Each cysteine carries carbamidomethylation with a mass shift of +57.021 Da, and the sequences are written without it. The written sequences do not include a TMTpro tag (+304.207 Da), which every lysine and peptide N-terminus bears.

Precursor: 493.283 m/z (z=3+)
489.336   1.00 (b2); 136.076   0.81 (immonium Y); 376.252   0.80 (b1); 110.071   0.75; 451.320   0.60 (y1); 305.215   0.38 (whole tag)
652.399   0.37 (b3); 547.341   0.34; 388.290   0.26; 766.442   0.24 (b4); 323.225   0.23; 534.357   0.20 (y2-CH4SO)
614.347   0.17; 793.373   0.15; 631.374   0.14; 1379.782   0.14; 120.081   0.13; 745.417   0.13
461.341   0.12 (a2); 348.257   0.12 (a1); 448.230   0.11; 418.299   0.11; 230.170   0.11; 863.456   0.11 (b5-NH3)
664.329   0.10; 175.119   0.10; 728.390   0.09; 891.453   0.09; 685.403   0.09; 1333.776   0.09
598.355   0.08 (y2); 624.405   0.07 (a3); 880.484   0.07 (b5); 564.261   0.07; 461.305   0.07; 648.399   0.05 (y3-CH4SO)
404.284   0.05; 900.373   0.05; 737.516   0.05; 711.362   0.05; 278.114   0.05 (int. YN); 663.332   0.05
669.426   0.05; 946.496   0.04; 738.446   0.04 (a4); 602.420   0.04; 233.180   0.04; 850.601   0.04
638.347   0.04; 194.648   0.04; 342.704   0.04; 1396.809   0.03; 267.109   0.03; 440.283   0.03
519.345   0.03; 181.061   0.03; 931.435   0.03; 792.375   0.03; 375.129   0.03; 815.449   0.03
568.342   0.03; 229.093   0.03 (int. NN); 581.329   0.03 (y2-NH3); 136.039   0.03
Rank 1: AIYNNM[+15.9949]K (99%)
Modified residues: oxidation on M6; Formula: C53[13C]14H110N12[15N]4O18S; Calculated mass: 1476.8256 Da; Share of listed intensity explained: 54%; Order taken from the database: none

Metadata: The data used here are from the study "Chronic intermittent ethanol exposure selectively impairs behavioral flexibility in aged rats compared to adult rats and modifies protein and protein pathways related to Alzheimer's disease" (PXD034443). Material from Rattus norvegicus was analysed. Sample details: material: hippocampus; time: young adult (8 weeks old at start); tmt mix: ethanol gavage and water gavage rats; fraction: 13. Digestion protease: trypsin. For these measurements the instrument was Q Exactive HF.